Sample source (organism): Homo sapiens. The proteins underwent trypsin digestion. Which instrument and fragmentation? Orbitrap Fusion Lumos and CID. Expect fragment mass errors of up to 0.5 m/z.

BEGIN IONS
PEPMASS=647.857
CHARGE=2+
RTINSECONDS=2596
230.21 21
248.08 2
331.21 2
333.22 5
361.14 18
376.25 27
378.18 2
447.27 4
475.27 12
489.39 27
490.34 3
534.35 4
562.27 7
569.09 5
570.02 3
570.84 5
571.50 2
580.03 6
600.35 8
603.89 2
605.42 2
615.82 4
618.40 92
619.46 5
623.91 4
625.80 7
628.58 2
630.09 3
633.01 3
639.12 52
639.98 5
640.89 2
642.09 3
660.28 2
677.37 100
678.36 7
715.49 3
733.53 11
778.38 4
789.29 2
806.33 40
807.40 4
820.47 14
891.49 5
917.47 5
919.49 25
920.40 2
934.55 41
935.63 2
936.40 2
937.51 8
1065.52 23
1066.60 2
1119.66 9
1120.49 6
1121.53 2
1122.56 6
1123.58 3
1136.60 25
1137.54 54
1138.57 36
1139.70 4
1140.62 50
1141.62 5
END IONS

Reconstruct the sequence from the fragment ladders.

For precursor m/z 647.857 and charge 2+: neutral mass 1293.699 Da.

In the y series, reading runs from the C-terminus and begins at water plus a proton (19.018):
y1 376.25: +357.23 = K(+229.16)
y2 489.39: +113.14 = L/I
y3 618.40: +129.01 = E
y4 733.53: +115.13 = D
y5 820.47: +86.94 = S
y6 934.55: +114.08 = N
Difference between MH+ and the last y ion: 360.16 = M with the terminal +229.16

b series read N-terminus first; origin at a proton (1.007):
b1 361.14: +360.13 = M with the terminal +229.16
b2 475.27: +114.13 = N
b3 562.27: +87.00 = S
b4 677.37: +115.10 = D
b5 806.33: +128.96 = E
b6 919.49: +113.16 = L/I
Delta (MH+ - H2O - last b): 357.21 = K(+229.16)

Match = (tmt)-MNSDEIK(tmt), mass (calc.) = 1293.700 Da. The mass differences alone cannot distinguish L from I.

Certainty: confident, 99%
Fragment annotation:
| m/z | ion |
|---|---|
| 677.37 | b4 |
| 618.40 | y3 |
| 639.12 | p-H2O++ |
| 934.55 | y6 |
| 806.33 | b5 |
| 489.39 | y2 |
| 376.25 | y1 |
| 919.49 | b6 |
| 361.14 | b1 |
| 820.47 | y5 |
| 475.27 | b2 |
| 733.53 | y4 |
| 600.35 | y3-H2O |
| 678.36 | b4 13C |
| 562.27 | b3 |
| 619.46 | y3 13C |
| 891.49 | a6 |
| 917.47 | y6-NH3 |
| 333.22 | a1 |
| 807.40 | b5 13C |
| 534.35 | a3 |
| 778.38 | a5 |
| 447.27 | a2 |
| 715.49 | y4-H2O |
| 490.34 | y2 13C |
| 660.28 | b4-NH3 |
| 935.63 | y6 13C |
| 789.29 | b5-NH3 |
| 920.40 | b6 13C |